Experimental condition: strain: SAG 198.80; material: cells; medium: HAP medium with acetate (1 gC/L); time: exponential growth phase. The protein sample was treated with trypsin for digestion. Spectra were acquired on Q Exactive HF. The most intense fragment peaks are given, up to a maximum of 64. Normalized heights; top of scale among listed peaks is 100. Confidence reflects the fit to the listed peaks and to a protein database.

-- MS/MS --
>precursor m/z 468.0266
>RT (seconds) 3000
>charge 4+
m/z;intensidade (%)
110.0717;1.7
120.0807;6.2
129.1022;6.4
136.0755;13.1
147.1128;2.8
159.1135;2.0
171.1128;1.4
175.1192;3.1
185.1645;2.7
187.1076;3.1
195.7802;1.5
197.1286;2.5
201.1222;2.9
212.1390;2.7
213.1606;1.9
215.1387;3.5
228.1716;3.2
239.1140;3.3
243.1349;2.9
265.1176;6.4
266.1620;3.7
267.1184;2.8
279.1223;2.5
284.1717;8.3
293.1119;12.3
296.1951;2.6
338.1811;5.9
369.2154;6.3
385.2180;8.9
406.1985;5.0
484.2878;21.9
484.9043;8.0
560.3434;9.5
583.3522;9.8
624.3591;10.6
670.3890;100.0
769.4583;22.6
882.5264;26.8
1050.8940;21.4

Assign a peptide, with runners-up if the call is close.
VKVPTGLYELVSVVTHK
Certainty: 0.99
Next best: none close

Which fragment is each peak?
147.1128 = y1, 284.1717 = y2, 385.2180 = y3, 484.2878 = y4, 583.3522 = y5, 670.3890 = y6, 769.4583 = y7, 228.1716 = b2, 129.1022 = y1-18, 266.1620 = y2-18, 159.1135 = int VS-28, 171.1128 = int GL, 185.1645 = int LV-28, 187.1076 = int VS, 197.1286 = int VP, 201.1222 = int VT, 213.1606 = int LV, 215.1387 = int EL-28, 239.1140 = int TH, 243.1349 = int EL, 265.1176 = int YE-28, 293.1119 = int YE, 338.1811 = int VTH, 369.2154 = int PTGL, 406.1985 = int LYE, 110.0717 = Imm-H, 136.0755 = Imm-Y